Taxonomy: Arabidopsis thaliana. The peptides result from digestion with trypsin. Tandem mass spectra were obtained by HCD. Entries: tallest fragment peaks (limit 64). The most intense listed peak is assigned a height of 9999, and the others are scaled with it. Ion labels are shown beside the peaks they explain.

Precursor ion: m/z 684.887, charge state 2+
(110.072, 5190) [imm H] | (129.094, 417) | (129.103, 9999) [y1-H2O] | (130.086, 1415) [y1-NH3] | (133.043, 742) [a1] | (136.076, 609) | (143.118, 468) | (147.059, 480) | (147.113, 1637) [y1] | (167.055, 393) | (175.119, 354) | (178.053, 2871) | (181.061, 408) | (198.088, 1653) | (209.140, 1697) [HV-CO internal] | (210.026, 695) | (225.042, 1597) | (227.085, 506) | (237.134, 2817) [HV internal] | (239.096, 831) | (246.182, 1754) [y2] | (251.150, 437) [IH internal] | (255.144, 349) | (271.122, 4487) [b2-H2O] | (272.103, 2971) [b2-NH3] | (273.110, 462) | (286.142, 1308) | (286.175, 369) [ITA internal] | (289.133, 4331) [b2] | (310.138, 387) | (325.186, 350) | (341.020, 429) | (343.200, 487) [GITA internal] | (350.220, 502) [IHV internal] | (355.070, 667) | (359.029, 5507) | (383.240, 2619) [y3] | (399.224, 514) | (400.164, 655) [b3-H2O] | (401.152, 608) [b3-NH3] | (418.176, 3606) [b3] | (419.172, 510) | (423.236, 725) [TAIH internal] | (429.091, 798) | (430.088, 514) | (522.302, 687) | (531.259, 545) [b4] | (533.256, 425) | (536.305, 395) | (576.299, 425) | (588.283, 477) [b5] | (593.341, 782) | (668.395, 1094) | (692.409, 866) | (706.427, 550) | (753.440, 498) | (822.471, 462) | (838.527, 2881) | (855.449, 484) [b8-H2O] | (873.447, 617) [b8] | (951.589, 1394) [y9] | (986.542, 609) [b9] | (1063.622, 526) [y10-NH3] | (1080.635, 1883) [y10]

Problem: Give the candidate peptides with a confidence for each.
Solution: C[+57.0215]KELGITAIHVK (confidence 99%)

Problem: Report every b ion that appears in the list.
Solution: b2, b3, b4, b5, b8 and b9.

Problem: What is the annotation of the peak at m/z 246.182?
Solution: m/z 246.182 is identified as y2, representing the last 2 residues (VK), charge 1+.

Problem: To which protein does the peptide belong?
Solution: Small ribosomal subunit protein uS11x (RPS14C, P42036), residues 84 to 95 (not unique: other genes encoding it, 3).

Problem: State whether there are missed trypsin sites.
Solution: Missed after K2; count 1.